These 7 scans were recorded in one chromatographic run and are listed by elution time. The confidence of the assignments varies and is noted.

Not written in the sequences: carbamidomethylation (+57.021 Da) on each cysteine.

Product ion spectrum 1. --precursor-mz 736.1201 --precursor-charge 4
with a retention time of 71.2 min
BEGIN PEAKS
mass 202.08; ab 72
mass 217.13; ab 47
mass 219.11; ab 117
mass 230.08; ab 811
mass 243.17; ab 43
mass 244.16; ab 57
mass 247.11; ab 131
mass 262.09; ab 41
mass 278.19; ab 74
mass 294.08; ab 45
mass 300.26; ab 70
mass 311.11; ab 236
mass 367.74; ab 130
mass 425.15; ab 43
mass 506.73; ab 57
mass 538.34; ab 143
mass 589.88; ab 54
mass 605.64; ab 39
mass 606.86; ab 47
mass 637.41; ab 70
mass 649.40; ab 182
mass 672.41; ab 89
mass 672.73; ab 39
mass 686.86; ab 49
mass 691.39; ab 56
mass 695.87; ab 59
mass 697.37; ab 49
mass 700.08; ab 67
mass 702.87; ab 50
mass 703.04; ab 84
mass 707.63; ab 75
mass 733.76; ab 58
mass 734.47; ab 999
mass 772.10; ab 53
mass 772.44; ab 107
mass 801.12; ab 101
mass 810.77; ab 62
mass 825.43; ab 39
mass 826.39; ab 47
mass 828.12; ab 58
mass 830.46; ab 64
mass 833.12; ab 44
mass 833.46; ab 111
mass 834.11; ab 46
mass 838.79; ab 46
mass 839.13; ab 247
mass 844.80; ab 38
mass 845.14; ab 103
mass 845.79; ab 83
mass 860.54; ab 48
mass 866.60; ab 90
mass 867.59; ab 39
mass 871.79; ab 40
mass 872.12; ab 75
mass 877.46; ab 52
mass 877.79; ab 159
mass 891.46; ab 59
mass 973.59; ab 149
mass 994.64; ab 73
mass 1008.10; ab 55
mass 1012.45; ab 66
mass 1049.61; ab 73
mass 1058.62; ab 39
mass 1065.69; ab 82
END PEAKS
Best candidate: YM[Oxidation]NSDTTS[Phospho]PELR[Label:13C(6)]EHLAQK[Label:2H(4)]PVFLPR[Label:13C(6)]
Confidence in the match: 95%
Formula: C113[13C]12H194[2H]4N35O42PS | Cleavages seen: 12 of 23 | Precursor neutral mass: 2940.451 Da
Fragment ions:
202.08,int NS
247.11,b2-CH4SO
262.09,int M[Oxidation]N
278.19,y2
311.11,b2
367.74,y6^2+
425.15,b3
538.34,y4
589.88,y10^2+
637.41,y5
649.40,y16^3+
734.47,y6
810.77,y20^3+
860.54,y14^2+
877.79,y22^3+
973.59,y16^2+
994.64,y8
1008.10,y17-H3PO4^2+
1058.62,y18-H3PO4^2+
1065.69,y9

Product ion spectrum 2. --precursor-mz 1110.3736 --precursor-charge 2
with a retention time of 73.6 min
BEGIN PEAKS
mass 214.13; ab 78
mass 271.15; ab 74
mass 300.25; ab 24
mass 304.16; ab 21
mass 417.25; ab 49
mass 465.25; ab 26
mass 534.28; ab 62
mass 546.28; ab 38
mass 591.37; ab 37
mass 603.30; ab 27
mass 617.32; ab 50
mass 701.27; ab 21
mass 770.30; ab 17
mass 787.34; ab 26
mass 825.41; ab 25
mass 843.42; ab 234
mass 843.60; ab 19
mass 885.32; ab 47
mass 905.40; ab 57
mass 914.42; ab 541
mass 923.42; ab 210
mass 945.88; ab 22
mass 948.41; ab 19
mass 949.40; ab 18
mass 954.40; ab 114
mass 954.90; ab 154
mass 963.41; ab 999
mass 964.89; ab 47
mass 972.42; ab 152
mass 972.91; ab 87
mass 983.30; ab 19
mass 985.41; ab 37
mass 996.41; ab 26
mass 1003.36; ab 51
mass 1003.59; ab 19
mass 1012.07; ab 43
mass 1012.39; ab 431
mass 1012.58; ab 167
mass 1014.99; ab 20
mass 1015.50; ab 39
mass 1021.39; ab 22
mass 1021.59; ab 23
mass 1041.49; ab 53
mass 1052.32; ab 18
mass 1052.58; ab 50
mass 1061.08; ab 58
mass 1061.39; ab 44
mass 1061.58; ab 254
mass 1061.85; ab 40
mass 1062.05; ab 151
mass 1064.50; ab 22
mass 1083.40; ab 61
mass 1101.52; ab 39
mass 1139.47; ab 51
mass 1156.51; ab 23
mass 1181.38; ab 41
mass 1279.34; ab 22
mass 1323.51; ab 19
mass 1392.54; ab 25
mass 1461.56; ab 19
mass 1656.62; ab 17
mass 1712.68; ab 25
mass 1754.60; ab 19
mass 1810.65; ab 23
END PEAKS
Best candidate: GRGPPS[Phospho]S[Phospho]S[Phospho]DS[Phospho]EPEAELER
Confidence in the match: 99%
Formula: C76H126N24O45P4 | Cleavages seen: 9 of 17 | Precursor neutral mass: 2218.733 Da
Fragment ions:
214.13,b2
271.15,b3
304.16,y2
417.25,y3
465.25,b5
534.28,b6-H3PO4
546.28,y4
617.32,y5
701.27,b7-H3PO4
825.41,y7-H2O
843.42,y7
983.30,b9-H3PO4
1041.49,y9-H3PO4
1061.39,prec-H3PO4^2+
1139.47,y9
1156.51,y10-H3PO4
1279.34,b11-H3PO4
1323.51,y11-H3PO4

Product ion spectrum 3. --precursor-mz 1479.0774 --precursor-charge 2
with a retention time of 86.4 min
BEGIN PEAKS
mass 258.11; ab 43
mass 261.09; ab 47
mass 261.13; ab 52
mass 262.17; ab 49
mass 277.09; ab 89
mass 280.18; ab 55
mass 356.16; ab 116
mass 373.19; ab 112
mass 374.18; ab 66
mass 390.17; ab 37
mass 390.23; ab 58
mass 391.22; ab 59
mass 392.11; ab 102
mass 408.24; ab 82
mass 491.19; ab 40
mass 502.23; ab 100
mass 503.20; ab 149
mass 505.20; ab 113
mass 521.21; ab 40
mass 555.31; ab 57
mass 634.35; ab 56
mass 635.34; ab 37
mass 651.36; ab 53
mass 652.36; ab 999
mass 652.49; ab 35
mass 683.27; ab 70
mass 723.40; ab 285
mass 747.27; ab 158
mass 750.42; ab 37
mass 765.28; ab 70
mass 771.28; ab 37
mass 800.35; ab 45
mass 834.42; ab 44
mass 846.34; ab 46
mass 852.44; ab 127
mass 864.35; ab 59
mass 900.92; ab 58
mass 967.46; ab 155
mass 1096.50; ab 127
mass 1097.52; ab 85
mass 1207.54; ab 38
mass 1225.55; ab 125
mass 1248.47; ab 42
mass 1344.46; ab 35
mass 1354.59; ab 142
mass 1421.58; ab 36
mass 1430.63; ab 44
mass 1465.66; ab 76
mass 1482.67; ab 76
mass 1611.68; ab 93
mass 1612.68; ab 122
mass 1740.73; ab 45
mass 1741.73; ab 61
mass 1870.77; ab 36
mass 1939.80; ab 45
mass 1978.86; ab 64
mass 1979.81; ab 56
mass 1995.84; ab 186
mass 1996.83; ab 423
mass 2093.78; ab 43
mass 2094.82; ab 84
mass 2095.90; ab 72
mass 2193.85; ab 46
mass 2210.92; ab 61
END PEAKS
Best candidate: EMLM[Oxidation]EDVGS[Phospho]EEEQEEEDEAPFQEK[Label:2H(4)]
Confidence in the match: 85%
Next best: EM[Oxidation]LMEDVGS[Phospho]EEEQEEEDEAPFQEK[Label:2H(4)] (10%)
Same sequence; the site is what is uncertain.
Formula: C117H174[2H]4N27O56PS2 | Cleavages seen: 18 of 23 | Precursor neutral mass: 2956.140 Da
Fragment ions under the best match:
258.11,int EQ
261.09,b2
261.13,int LM[Oxidation]
262.17,y2-H2O
277.09,int M[Oxidation]E
280.18,y2
356.16,b3-H2O
373.19,int PFQ
374.18,b3
390.17,int LM[Oxidation]E
390.23,y3-H2O
391.22,y3-NH3
392.11,int M[Oxidation]ED
408.24,y3
502.23,int PFQE
503.20,b4-H2O
505.20,int LM[Oxidation]ED
521.21,b4
555.31,y4
634.35,y5-H2O
635.34,y5-NH3
652.36,y5
723.40,y6
747.27,b6-H2O
765.28,b6
800.35,b7-CH4SO
834.42,y7-H2O
846.34,b7-H2O
852.44,y7
864.35,b7
967.46,y8
1096.50,y9
1207.54,y10-H2O
1225.55,y10
1248.47,b11-H3PO4
1354.59,y11
1482.67,y12
1611.68,y13
1612.68,y13 iso1
1740.73,y14
1741.73,y14 iso1
1995.84,y17-H3PO4
2093.78,y17

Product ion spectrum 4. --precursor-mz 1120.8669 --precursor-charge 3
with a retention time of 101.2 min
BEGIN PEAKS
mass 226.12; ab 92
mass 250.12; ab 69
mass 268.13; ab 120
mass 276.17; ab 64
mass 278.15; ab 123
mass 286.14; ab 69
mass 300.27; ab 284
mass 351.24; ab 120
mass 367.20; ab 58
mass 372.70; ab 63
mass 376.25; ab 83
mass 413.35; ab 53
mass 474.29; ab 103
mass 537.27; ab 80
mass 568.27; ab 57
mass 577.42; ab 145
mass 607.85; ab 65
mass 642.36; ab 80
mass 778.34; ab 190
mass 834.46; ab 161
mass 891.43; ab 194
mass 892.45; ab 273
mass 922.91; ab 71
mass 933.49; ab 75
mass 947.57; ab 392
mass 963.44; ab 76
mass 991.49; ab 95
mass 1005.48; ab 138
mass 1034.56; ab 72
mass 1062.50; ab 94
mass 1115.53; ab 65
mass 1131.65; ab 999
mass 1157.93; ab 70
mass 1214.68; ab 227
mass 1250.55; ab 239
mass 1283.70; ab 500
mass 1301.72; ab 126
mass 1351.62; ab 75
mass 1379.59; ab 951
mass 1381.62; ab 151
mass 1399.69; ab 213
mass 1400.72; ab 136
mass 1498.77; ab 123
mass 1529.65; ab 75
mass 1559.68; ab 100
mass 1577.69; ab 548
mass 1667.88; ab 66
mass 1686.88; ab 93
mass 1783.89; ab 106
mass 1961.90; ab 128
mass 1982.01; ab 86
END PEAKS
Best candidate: R[Label:13C(6)]DPSSNDINGGMEPTPSTVST[Phospho]PSPSADLLGLR[Label:13C(6)]
Confidence in the match: 80%
Next best: R[Label:13C(6)]DPSSNDINGGMEPTPSTVSTPS[Phospho]PSADLLGLR[Label:13C(6)] (5%)
Same sequence; the site is what is uncertain.
Precursor neutral mass: 3359.579 Da
Fragment ions under the best match:
268.13,int TPS-H2O
278.15,b2
286.14,int TPS
351.24,y3
474.29,y9^2+
577.42,y5
607.85,y12-H3PO4^2+
778.34,b7
891.43,b8
892.45,y17^2+
922.91,b18-H2O^2+
947.57,y9
991.49,y19^2+
1005.48,b9
1062.50,b10
1131.65,y11
1214.68,y12-H3PO4
1250.55,b12
1301.72,y13-H3PO4
1379.59,b13
1399.69,y13
1498.77,y14
1559.68,b15-H2O
1577.69,b15
1783.89,y17
1961.90,b19
1982.01,y19

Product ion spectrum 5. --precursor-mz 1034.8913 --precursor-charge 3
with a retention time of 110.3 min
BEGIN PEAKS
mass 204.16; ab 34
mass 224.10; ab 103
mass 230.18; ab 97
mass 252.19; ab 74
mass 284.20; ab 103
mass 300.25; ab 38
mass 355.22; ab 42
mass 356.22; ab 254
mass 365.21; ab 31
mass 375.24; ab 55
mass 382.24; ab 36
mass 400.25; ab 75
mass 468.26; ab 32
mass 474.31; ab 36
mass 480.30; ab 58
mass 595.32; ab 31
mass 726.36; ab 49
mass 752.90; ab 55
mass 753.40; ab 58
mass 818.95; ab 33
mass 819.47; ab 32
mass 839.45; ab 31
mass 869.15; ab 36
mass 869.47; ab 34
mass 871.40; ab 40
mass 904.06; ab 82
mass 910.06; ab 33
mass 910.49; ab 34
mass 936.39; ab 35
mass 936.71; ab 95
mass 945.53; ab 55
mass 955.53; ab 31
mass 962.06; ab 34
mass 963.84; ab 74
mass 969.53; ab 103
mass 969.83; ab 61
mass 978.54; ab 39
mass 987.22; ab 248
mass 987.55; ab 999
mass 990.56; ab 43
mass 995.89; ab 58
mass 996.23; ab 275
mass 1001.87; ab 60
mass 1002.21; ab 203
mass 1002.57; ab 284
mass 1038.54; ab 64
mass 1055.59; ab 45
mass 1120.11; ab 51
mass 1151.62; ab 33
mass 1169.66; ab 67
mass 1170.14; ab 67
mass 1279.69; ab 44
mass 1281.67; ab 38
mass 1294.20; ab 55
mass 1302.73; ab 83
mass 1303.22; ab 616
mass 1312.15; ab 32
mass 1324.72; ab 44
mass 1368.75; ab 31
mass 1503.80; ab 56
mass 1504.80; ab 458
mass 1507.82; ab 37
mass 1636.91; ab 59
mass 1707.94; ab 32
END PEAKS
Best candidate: T[Phospho]SPK[Label:2H(4)]PAVVETVTTAK[Label:2H(4)]PQQIQALMDEVTK[Label:2H(4)]
Confidence in the match: 55%
Next best: TS[Phospho]PK[Label:2H(4)]PAVVETVTTAK[Label:2H(4)]PQQIQALMDEVTK[Label:2H(4)] (45%)
Same sequence; the site is what is uncertain.
Precursor neutral mass: 3101.652 Da
Fragment ions under the best match:
252.19,y2
400.25,b4-H3PO4
480.30,y4
595.32,y5
726.36,y6
752.90,y13^2+
753.40,y13^2+ iso1
818.95,y14^2+
839.45,y7
910.49,y8
955.53,y17^2+
1038.54,y9
1055.59,y19^2+
1120.11,y20^2+
1151.62,y10
1169.66,y21^2+
1279.69,y11
1294.20,y24-H2O^2+
1303.22,y24^2+
1368.75,b14-H3PO4
1504.80,y13
1636.91,y14
1707.94,y15

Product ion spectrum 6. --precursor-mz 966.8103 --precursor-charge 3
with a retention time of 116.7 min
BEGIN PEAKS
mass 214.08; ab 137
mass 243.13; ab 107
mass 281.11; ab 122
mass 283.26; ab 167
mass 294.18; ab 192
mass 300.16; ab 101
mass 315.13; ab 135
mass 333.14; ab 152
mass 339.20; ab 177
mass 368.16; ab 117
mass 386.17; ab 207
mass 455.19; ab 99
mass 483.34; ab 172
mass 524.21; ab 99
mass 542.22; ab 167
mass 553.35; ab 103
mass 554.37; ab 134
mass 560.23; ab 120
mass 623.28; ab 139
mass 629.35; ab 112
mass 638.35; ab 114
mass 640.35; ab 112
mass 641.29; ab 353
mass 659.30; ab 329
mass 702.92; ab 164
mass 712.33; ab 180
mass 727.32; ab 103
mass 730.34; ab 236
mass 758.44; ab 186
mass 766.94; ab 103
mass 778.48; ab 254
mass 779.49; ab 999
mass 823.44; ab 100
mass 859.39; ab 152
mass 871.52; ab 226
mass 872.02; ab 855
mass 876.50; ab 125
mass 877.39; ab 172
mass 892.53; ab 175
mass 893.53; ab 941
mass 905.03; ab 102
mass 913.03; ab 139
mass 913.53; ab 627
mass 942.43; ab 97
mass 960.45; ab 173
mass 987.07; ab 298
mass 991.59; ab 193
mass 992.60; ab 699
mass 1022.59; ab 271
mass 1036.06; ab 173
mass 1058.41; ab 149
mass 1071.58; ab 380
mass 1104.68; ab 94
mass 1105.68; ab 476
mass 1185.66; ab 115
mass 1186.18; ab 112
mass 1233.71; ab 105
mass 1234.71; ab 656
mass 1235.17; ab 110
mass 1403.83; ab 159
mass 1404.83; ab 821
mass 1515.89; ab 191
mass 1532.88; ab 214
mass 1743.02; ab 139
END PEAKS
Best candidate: SSGTAS[Phospho]SVAFT[Phospho]PLQGLEIVNPQAAEK[Label:2H(4)]K[Label:2H(4)]
Confidence in the match: 50%
Next best: SSGTASS[Phospho]VAFT[Phospho]PLQGLEIVNPQAAEK[Label:2H(4)]K[Label:2H(4)] (40%)
Same sequence; the site is what is uncertain.
Precursor neutral mass: 2897.409 Da
Fragment ions under the best match:
214.08,b3-H2O
243.13,int LE
283.26,y2
300.16,int GLE
315.13,b4-H2O
333.14,b4
339.20,int PLQ
386.17,b5-H2O
483.34,y4
554.37,y5
560.23,b7-H3PO4
638.35,int PLQGLE
659.30,b8-H3PO4
702.92,y13^2+
730.34,b9-H3PO4
758.44,y14-NH3^2+
766.94,y14^2+
779.49,y7
872.02,y16^2+
876.50,y8-NH3
893.53,y8
913.53,y17-H3PO4^2+
987.07,y18-H3PO4^2+
992.60,y9
1022.59,y19-H3PO4^2+
1036.06,y18^2+
1071.58,y19^2+
1105.68,y10
1404.83,y13
1532.88,y14
1743.02,y16

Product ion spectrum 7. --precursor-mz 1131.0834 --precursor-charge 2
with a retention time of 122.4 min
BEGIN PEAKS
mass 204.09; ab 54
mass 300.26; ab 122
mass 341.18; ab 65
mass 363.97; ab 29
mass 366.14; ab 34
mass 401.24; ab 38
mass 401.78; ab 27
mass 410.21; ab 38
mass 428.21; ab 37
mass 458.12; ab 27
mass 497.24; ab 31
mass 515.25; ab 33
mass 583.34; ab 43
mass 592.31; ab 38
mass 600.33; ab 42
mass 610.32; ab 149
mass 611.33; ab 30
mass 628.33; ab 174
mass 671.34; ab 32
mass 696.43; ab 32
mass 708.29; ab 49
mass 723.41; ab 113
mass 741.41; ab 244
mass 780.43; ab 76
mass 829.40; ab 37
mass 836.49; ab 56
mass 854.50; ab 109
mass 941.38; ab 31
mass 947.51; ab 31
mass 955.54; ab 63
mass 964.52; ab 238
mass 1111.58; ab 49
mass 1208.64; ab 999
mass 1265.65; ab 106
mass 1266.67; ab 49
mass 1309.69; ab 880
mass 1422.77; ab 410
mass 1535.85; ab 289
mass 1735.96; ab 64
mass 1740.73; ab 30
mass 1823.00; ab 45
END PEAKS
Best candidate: S[Phospho]ASLSSLLITPFPSPNSSLTR[Label:13C(6)]
Confidence in the match: 80%
Next best: SAS[Phospho]LSSLLITPFPSPNSSLTR[Label:13C(6)] (20%)
Same sequence; the site is what is uncertain.
Precursor neutral mass: 2260.152 Da
Fragment ions under the best match:
341.18,b4-H3PO4
428.21,b5-H3PO4
515.25,b6-H3PO4
628.33,b7-H3PO4
708.29,b7-H2O
741.41,b8-H3PO4
780.43,y7
854.50,b9-H3PO4
955.54,b10-H3PO4
964.52,y9
1111.58,y10
1208.64,y11
1309.69,y12
1422.77,y13
1535.85,y14
1735.96,y16
1823.00,y17

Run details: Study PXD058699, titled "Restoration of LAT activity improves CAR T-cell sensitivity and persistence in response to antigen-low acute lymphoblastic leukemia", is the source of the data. Sample species: Homo sapiens. Sample conditions: strain: Jurkat (CD22BBz CAR clone) co-incubated with NALM6; material: cells; time: 15 min co-incubation; extract: phosphopeptides (TiO2 and Fe-NTA enrichment); fraction: high pH fraction 5. Protein digestion was performed with trypsin. The peptide ions were fragmented by HCD; the mass spectrometer was Q Exactive HF-X.